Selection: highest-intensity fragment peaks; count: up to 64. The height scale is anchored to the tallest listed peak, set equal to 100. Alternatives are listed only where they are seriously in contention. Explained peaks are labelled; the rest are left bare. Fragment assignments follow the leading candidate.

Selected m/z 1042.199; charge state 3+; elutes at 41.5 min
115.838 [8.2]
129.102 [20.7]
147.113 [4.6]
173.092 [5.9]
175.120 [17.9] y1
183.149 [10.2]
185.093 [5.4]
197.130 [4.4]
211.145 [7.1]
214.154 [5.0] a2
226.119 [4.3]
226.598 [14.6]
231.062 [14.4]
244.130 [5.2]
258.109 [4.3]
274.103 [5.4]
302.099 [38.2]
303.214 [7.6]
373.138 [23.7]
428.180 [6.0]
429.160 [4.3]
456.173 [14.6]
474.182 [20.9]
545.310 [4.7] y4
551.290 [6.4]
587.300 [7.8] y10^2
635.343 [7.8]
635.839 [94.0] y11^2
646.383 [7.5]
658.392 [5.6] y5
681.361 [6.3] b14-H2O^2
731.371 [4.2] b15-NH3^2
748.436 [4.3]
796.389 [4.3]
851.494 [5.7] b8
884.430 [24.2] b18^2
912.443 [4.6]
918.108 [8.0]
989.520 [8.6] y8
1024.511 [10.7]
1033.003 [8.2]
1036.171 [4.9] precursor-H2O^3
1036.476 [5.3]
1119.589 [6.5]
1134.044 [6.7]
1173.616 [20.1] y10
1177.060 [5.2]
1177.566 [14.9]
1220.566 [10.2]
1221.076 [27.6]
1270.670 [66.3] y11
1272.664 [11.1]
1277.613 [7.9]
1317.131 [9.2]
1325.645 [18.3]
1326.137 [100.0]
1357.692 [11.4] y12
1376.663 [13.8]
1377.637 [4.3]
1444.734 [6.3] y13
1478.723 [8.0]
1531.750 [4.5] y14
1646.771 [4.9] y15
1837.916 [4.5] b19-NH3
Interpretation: QLKPTPVSPDGSTAVDSSSPPSTTELQIQ(deam)R
Reliability: tentative, 60%
Lower-ranked matches: QLKPTPVSPDGSTAVDSSSPPSTTELQ(deam)IQR, doubtful, 30%
The fragments leave the site open.

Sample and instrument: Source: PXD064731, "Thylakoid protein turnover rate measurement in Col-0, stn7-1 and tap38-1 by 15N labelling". Taxon: Arabidopsis thaliana. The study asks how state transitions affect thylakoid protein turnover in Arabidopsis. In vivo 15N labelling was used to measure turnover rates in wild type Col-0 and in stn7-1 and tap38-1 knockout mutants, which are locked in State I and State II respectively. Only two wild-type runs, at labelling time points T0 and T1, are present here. Recorded for this sample: strain: Col-0; genotype: wild type; treatment: 15N metabolic labelling. Proteolysis was carried out with trypsin. Instrument: Orbitrap Exploris 240 (fragmentation by HCD).